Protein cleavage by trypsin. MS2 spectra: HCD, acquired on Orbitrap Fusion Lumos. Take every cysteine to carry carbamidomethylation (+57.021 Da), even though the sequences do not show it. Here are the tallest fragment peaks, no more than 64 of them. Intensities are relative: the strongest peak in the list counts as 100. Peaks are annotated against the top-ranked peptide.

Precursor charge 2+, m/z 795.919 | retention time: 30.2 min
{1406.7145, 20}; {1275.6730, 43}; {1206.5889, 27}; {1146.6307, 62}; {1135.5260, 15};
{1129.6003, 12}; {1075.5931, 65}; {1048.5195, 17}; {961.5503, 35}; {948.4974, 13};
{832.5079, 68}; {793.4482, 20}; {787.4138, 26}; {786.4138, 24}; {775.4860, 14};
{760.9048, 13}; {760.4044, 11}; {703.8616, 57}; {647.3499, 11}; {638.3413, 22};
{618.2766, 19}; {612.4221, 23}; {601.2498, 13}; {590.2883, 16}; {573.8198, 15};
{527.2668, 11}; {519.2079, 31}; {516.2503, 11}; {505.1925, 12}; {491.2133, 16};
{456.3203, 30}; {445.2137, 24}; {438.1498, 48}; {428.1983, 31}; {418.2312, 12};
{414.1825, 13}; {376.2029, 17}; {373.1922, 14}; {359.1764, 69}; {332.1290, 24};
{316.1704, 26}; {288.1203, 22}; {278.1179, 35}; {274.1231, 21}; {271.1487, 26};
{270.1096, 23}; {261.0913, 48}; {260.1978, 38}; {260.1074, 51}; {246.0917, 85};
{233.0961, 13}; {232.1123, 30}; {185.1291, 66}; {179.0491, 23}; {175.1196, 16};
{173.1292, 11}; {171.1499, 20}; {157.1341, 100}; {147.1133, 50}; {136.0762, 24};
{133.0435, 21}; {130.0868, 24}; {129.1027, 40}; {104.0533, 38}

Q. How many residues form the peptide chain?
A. A total of 14 residues.

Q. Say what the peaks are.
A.
ion	m/z
imm M	104.0533
y1-H2O	129.1027
y1-NH3	130.0868
imm Y	136.0762
y1	147.1133
a2	157.1341
b2	185.1291
int ME-CO	233.0961
y2	260.1978
int ME	261.0913
b3	316.1704
int MEA	332.1290
b4	445.2137
y4	456.3203
b5	516.2503
y10^2	573.8198
y5	612.4221
y11^2	638.3413
y12^2	703.8616
y13^2	760.4044
y13^2 M+1	760.9048
y6	775.4860
prec-NH3^2	787.4138
y7	832.5079
y8	961.5503
y9	1075.5931
y10-NH3	1129.6003
b10	1135.5260
y10	1146.6307
y11	1275.6730
y12	1406.7145

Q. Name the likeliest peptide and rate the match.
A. ALMEANEGYRPVLK
Estimated probability: 0.99